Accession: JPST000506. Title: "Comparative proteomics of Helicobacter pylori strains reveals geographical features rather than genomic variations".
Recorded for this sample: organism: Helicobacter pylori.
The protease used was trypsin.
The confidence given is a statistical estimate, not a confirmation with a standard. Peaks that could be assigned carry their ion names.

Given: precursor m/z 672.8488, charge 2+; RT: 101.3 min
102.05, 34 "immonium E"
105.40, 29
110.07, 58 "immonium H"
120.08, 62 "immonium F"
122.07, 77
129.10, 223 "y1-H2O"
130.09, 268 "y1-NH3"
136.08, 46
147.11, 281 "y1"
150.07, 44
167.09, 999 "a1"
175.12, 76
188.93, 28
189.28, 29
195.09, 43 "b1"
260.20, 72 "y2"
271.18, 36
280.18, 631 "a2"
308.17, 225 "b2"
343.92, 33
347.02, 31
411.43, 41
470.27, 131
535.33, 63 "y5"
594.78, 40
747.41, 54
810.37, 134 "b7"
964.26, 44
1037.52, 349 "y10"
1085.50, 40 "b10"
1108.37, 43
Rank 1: [+57.0215]-HISNTAEFGAIK 25%; else H[+57.0215]ISNTAEFGAIK 15%
These differ only in where the modification sits.
Precursor neutral mass: 1343.683 Da